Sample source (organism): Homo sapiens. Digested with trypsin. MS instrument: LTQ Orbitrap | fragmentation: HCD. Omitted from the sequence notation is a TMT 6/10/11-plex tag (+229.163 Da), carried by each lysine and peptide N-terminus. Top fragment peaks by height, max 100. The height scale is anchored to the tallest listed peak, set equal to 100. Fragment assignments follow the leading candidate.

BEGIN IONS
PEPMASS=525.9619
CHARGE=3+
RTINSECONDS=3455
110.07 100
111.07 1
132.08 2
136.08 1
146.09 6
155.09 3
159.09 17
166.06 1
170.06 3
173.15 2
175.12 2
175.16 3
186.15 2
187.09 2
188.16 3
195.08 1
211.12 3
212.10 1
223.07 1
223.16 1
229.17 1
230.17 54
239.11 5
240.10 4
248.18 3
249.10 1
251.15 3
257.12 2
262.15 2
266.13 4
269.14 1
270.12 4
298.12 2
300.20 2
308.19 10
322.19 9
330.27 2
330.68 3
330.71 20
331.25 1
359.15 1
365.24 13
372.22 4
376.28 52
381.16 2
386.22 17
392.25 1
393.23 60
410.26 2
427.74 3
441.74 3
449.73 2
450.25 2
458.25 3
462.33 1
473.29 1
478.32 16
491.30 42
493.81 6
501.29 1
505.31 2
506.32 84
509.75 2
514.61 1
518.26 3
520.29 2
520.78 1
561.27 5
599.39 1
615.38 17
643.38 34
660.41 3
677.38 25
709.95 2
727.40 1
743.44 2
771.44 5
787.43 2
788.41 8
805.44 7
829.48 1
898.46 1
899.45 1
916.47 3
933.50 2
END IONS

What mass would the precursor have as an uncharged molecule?
Multiplying (m/z − 1.00728) by 3 gives a neutral mass of 1574.864 Da.

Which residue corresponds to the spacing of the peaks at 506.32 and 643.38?
Observed difference: 137.06. Matching residue: histidine (H). Residue mass: 137.06.

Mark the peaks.
mz,ion
376.28,y(1) +K
491.30,y(2) +D
677.38,y(3) +W
805.44,y(4) +Q
933.50,y(5) +Q
393.23,b(1) +Y
506.32,b(2) +L
643.38,b(3) +H
322.19,b(3)²⁺
771.44,b(4) +Q
386.22,b(4)²⁺
450.25,b(5)²⁺ +Q
473.29,y(2)-H2O
330.68,y(3)-NH3²⁺
787.43,y(4)-H2O
788.41,y(4)-NH3
916.47,y(5)-NH3
458.25,y(5)-H2O²⁺
441.74,b(5)-NH3²⁺
365.24,a(1)
478.32,a(2)
615.38,a(3)
743.44,a(4)
520.29,parent-NH3³⁺
223.16,internal LH-CO
251.15,internal LH
257.12,internal QQ
266.13,internal HQ
110.07,Imm-H
136.08,Imm-Y
159.09,Imm-W
230.17,tag ion

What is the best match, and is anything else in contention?
YLHQQWDK
Certainty: almost certain

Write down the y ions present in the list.
y1, y2, y3, y4 and y5.

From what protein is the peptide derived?
DET1- and DDB1-associated protein 1 (DDA1, Q9BW61), residues 58 to 65.

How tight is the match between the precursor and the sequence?
Computed m/z 525.9610, giving +1.8 ppm error.

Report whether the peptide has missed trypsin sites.
No missed cleavages.